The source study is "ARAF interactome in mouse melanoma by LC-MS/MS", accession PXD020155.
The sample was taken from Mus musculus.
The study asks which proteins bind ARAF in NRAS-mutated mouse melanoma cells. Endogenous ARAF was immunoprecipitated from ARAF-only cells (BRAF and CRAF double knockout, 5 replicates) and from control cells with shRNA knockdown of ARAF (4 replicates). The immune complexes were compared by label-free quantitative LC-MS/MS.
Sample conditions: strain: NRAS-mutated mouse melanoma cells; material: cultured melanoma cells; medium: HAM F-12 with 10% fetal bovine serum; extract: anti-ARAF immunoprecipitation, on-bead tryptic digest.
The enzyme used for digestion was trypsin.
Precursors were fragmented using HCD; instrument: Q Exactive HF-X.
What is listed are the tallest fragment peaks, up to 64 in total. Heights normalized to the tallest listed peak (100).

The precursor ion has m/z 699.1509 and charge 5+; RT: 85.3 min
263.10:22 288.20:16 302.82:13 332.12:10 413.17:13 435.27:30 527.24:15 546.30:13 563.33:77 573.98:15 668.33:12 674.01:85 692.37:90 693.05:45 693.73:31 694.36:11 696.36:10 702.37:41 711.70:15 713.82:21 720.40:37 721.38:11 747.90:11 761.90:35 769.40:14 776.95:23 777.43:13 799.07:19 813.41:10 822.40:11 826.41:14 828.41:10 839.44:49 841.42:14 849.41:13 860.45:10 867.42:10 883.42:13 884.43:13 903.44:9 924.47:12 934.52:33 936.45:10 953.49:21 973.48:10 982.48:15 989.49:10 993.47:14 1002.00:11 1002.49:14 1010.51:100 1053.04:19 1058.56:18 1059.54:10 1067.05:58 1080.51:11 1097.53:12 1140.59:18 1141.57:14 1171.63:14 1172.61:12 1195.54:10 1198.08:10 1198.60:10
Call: KSTWRFHLDLTHPVEDGIFDSGNFEQFLR
Match probability: 90%
Chemical formula: C160H231N43O46; Calculated mass: 3490.7058 Da; Mass error: +3.5 ppm; Cleavages seen: 13 of 28; Neutral mass: 3490.718 Da; Order taken from the database: K1-H12, P13-E15, D16-G17, L28-R29
Assignments:
  263.10 int(FD)
  288.20 y2+
  435.27 y3+
  546.30 y4-NH3+
  563.33 y4+
  674.01 b17+++
  692.37 y5+
  711.70 b18+++
  761.90 b12++
  799.07 b20+++
  822.40 y6-NH3+
  839.44 y6+
  924.47 b15++
  936.45 y7-NH3+
  953.49 y7+
  973.48 b16-NH3++
  993.47 y8-NH3+
  1002.00 b17-NH3++
  1002.49 b17-NH3++ isotope
  1010.51 y8+
  1067.05 b18++
  1080.51 y9-NH3+
  1097.53 y9+
  1140.59 b19++
  1195.54 y10-NH3+
  1198.08 b20++